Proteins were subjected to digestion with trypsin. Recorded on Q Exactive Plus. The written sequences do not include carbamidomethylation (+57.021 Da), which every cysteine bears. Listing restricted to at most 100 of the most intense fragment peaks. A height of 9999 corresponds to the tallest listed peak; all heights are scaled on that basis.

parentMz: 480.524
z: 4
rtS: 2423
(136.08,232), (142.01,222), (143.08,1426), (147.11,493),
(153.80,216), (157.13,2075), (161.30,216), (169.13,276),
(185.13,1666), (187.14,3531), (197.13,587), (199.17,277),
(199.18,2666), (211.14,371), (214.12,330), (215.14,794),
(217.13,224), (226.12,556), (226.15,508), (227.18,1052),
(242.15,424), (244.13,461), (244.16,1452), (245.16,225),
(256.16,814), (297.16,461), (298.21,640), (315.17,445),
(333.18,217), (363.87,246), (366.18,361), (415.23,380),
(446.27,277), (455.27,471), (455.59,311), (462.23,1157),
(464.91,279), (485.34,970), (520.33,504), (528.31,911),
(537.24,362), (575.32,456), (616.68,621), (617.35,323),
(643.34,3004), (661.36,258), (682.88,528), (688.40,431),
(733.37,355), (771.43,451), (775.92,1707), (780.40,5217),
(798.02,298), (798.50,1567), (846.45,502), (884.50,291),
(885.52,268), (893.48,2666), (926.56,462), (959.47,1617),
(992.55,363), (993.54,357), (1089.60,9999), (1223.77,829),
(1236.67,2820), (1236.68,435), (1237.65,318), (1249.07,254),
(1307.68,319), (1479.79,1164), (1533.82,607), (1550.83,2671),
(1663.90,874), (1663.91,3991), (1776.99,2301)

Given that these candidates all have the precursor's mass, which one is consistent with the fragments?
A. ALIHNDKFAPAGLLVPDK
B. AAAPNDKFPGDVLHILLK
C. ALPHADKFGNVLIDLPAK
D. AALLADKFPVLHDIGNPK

D
b and y ions with a match: 5 for A, 6 for B, 3 for C and 21 for D.

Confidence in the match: 0.99
Interpreted peaks: b2 at 143.08, y1 at 147.11, internal AL-28 at 157.13, internal PV-28 at 169.13, internal AL at 185.13, internal PV at 197.13, internal LL-28 at 199.18, y2-18 at 226.15, internal LL at 227.18, internal DK at 244.13, y2 at 244.16, b3 at 256.16, internal ALL at 298.21, internal ADK at 315.17, y10^3+ at 363.87, internal LHD at 366.18, y4 at 415.23, y12^3+ at 455.59, y5 at 528.31, y17^3+ at 616.68, y6 at 643.34, y12^2+ at 682.88, y14^2+ at 775.92, y7 at 780.40, y8 at 893.48, y9 at 992.55, y10 at 1089.60, y11 at 1236.68, y13 at 1479.79, y14 at 1550.83, y15 at 1663.91, y16 at 1776.99